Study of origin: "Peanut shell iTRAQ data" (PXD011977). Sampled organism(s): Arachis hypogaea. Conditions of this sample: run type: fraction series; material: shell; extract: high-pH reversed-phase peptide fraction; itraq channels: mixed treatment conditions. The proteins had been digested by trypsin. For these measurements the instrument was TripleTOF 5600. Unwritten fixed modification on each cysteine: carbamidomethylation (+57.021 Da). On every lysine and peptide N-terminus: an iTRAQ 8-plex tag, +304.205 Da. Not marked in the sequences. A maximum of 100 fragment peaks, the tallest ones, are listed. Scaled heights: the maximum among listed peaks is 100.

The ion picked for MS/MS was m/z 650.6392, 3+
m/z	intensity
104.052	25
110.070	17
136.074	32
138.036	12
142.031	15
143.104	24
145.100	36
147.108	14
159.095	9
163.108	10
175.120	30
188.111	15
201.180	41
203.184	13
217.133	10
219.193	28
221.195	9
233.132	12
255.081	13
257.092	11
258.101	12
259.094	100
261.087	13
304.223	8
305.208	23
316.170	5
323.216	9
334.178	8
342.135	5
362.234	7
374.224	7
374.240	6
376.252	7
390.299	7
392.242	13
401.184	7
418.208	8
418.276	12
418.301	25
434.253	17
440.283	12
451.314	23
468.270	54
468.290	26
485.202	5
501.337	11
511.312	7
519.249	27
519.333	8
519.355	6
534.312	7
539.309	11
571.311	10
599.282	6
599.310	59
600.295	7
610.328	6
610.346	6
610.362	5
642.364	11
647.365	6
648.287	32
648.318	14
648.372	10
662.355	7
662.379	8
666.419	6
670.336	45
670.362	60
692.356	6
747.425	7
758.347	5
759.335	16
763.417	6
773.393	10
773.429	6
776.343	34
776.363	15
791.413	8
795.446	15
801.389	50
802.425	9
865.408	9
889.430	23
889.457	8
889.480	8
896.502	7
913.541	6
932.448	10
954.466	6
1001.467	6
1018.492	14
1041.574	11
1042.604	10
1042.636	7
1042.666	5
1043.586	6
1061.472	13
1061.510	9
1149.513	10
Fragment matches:
175.120 → y1
865.408 → y8
434.253 → b1
662.355 → b3
791.413 → b4
954.466 → b5
773.393 → b4-H2O
519.333 → a2
104.052 → M immonium
136.074 → Y immonium
305.208 → cleaved tag
Candidate: ELDEYMSSGQSMLR
Assignment confidence: 90%
Formula: C74[13C]7H132N21[15N]O29S2 | Calculated mass: 1948.9177 Da | Error: -11.2 ppm | Bond coverage: 6 of 13 | Observed mass: 1948.896 Da | Order not shown by the fragments: L2-D3, S7-L13